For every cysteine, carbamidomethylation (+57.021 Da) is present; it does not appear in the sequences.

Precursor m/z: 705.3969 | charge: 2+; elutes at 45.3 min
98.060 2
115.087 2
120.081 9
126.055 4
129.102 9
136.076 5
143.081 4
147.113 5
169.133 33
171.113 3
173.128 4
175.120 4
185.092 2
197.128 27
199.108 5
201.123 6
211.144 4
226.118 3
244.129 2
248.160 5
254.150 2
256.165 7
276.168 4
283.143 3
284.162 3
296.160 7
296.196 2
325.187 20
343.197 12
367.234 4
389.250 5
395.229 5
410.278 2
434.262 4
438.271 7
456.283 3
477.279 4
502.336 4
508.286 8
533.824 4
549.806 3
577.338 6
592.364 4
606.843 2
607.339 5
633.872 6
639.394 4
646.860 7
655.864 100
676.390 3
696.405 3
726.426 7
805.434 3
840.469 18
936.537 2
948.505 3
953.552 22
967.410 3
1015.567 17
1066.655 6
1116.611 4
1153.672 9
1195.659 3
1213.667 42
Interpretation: VPPTPIELESVTK (prob. 0.99)
Modified residues: none | Calculated mass: 1408.7813 Da | Mass error: -1.5 ppm | Intensity explained: 60% | Protein match: Dolichyl-diphosphooligosaccharide--protein glycosyltransferase subunit 2 (PSYICH_LOCUS5376, A0A9P0CQR2) | Protein positions: 301-313 | Precursor neutral mass: 1408.779 Da | Order taken from the database: P5-I6, L8-E9, S10-V11
Annotation: 129.10 y1-H2O, 147.11 y1, 169.13 a2, 171.11 internal PT-CO, 173.13 internal VT-CO, 197.13 b2, 199.11 internal PT, 201.12 internal VT, 211.14 internal PI, 248.16 y2, 276.17 b3-H2O, 296.16 internal PPT, 367.23 a4, 395.23 b4, 434.26 y4, 508.29 y9++, 549.81 y10-H2O++, 607.34 y11++, 646.86 y12-H2O++, 655.86 y12++, 676.39 y6, 805.43 y7, 1015.57 y9, 1116.61 y10, 1195.66 y11-H2O, 1213.67 y11
Probably co-isolated: AALSILNSHLLTR, charge 2, m/z 704.92; its peaks: 143.08 b2, 175.12 y1, 256.17 b3, 343.20 b4, 389.25 y3, 456.28 b5, 502.34 y4, 639.39 y5, 726.43 y6, 840.47 y7, 953.55 y8, 1153.67 y10

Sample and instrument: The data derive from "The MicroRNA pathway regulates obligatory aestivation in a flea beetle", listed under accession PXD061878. The sample was obtained from Psylliodes chrysocephalus. Recorded for this sample: material: whole body, adult females (pool of 4). The digesting enzyme was trypsin. Instrument = Q Exactive; fragmentation = HCD.